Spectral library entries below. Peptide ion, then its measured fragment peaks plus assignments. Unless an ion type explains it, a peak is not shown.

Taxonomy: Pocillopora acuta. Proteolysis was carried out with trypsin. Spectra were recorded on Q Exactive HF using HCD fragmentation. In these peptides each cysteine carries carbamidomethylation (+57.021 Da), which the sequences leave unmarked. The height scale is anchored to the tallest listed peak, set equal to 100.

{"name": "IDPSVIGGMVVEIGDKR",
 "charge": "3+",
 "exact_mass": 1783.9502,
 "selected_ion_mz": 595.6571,
 "mz_array": [1273.695, 1160.611, 1103.585, 915.528, 816.456, 730.402, 717.390, 637.353, 588.345, 580.808, 475.262, 303.213, 229.118, 201.123, 175.119],
 "intensity_array": [29, 81, 23, 40, 80, 24, 75, 50, 59, 39, 45, 100, 41, 48, 79],
 "annotation": ["y(12)", "y(11)", "y(10)", "y(8)", "y(7)", "y(14)^2", "y(6)", "y(12)^2", "y(5)", "y(11)^2", "y(4)", "y(2)", "b(2)", "a(2)", "y(1)"]}
Confidence in the match: 99%

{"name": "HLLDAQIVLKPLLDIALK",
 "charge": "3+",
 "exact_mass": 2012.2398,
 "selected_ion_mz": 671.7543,
 "mz_array": [1123.763, 1010.668, 1003.603, 890.508, 882.566, 882.055, 791.444, 785.486, 678.358, 559.340, 444.316, 439.256, 260.197, 251.150, 242.188, 223.155, 147.113],
 "intensity_array": [20, 17, 19, 37, 100, 19, 47, 14, 51, 21, 13, 28, 15, 40, 13, 34, 28],
 "annotation": ["y(10)", "y(9)", "b(9)", "b(8)", "y(8)", "y(16)^2", "b(7)", "b(14)^2", "b(6)", "y(5)", "y(4)", "PLLD internal", "y(2)", "b(2)", "y(2)-H2O", "a(2)", "y(1)"]}
Confidence in the match: 99%

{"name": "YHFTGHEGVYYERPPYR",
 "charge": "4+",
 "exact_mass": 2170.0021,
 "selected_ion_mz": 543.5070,
 "mz_array": [862.408, 811.882, 783.377, 714.846, 705.846, 650.329, 624.301, 575.281, 572.279, 539.511, 539.255, 532.287, 522.586, 502.993, 502.742, 344.697, 301.129, 285.134, 273.135, 175.119],
 "intensity_array": [25, 34, 22, 80, 12, 100, 36, 26, 41, 13, 19, 39, 25, 26, 34, 16, 62, 13, 27, 50],
 "annotation": ["y(14)^2", "y(13)^2", "y(12)^2", "y(11)^2", "y(11)-H2O^2", "y(10)^2", "y(15)^3", "y(14)^3", "y(8)^2", "p-NH3^4 13C", "p-NH3^4", "y(4)", "y(12)^3", "y(16)^4 13C", "y(16)^4", "y(5)^2", "b(2)", "HF internal", "a(2)", "y(1)"]}
Confidence in the match: 99%

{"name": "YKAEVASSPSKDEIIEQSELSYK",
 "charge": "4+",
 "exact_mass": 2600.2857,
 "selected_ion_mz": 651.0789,
 "mz_array": [1096.545, 983.467, 965.459, 916.439, 883.452, 874.445, 854.425, 836.411, 818.397, 809.921, 753.378, 749.386, 744.371, 731.364, 726.367, 696.835, 687.831, 670.340, 662.349, 639.338, 632.316, 591.313, 557.259, 510.292, 492.247, 397.207, 310.176, 292.165, 243.134, 217.081, 215.139, 201.122, 200.139],
 "intensity_array": [18, 77, 33, 15, 16, 15, 70, 92, 20, 22, 70, 24, 19, 18, 100, 68, 12, 38, 24, 31, 17, 27, 13, 37, 13, 51, 26, 25, 16, 15, 24, 13, 12],
 "annotation": ["y(9)", "y(8)", "y(8)-H2O", "b(9)-NH3", "y(15)^2", "b(16)^2", "y(7)", "b(8)", "b(8)-H2O", "b(15)^2", "b(14)^2", "b(7)", "b(14)-H2O^2", "b(7)-H2O", "y(6)", "b(13)^2", "b(13)-H2O^2", "PSKDEI internal", "b(6)", "y(5)", "b(12)^2", "b(5)", "PSKDE internal", "y(4)", "b(4)", "y(3)", "y(2)", "b(2)", "EI internal", "SE internal", "EI-CO internal", "LS internal", "KA internal"]}
Confidence in the match: 99%

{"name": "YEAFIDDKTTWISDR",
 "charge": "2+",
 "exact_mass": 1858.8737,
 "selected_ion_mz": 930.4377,
 "mz_array": [1567.789, 1496.734, 1349.667, 1236.589, 1121.557, 1006.529, 878.436, 784.392, 777.390, 748.872, 675.339, 511.219, 490.262, 483.223, 461.243, 377.179, 364.150, 348.158, 330.147, 293.113, 265.118, 175.119, 136.076],
 "intensity_array": [22, 16, 60, 100, 41, 41, 51, 47, 29, 28, 20, 25, 18, 30, 21, 26, 82, 82, 32, 77, 40, 60, 61],
 "annotation": ["y(13)", "y(12)", "y(11)", "y(10)", "y(9)", "y(8)", "y(7)", "y(13)^2", "y(6)", "y(12)^2", "y(11)^2", "b(4)", "y(4)", "a(4)", "EAFI internal", "y(3)", "b(3)", "EAF internal", "EAF-H2O internal", "b(2)", "a(2)", "y(1)", "Imm-Y"]}
Confidence in the match: 90%